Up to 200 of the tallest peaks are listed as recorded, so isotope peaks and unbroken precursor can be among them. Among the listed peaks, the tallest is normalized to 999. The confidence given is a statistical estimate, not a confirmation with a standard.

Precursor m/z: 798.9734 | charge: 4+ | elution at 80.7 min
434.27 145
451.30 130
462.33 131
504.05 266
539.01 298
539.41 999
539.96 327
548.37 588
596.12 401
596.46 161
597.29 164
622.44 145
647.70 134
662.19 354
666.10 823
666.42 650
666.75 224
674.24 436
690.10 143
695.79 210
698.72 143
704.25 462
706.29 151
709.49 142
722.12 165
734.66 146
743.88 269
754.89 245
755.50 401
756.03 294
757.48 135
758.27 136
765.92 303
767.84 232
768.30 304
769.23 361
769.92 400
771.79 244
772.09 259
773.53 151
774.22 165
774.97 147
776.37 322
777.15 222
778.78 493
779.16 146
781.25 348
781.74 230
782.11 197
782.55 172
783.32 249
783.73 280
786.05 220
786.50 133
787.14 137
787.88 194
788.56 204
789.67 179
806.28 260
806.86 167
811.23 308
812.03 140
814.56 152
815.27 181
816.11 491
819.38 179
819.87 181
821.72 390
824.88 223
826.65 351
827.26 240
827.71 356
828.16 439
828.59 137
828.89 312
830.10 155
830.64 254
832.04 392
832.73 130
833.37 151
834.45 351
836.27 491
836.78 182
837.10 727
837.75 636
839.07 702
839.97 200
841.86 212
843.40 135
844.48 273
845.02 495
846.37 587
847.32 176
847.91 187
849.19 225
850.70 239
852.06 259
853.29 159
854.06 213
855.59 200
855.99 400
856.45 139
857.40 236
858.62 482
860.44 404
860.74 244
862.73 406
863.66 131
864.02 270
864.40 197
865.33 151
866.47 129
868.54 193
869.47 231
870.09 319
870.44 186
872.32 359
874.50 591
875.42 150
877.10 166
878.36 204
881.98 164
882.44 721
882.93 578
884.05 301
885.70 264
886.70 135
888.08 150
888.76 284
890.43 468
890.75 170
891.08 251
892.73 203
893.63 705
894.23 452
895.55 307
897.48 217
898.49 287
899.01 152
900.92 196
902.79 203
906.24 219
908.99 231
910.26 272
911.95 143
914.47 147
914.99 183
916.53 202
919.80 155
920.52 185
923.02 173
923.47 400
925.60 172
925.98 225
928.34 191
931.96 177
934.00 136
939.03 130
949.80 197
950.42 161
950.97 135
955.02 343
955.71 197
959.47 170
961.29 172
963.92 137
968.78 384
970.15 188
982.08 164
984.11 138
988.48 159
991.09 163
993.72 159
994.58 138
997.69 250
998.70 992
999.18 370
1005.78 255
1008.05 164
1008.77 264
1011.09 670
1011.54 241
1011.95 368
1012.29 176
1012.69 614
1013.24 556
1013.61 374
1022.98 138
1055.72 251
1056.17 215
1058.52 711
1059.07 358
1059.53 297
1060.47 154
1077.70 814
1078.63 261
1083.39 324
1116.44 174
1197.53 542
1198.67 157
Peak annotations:
998.70,y9^2
1077.70,y4
1058.52,b12^2
548.37,y2
1197.53,b7
704.25,b9^2 or y10^3
923.47,b5
1083.39,b6
776.37,b4
1078.63,y4 iso1
1198.67,b7 iso1
451.30,y1
Top hit: [+304.2071]-ELDNFC[+57.0215]NPIIYK[+304.2071]PK[+304.2071]PK[+304.2071] (secure)
PTMs: a TMTpro tag on the N-terminus, carbamidomethylation on C6, a TMTpro tag on K12, a TMTpro tag on K14 and a TMTpro tag on K16; Error: +3.8 ppm; Cleavages seen: 7 of 15; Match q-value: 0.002; Neutral mass: 3191.864 Da

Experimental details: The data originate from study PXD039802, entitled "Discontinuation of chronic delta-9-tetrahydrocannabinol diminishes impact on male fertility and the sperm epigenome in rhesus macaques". Species of origin: Macaca mulatta. Sample conditions: run type: fraction series; material: seminal fluid; mixed conditions: pre-THC, moderate THC, heavy THC and post-discontinuation samples plus pooled reference. Enzyme used for proteolysis: trypsin. The peptides were measured on Orbitrap Fusion. Fragments were measured at unit resolution, so match them within 0.5 m/z.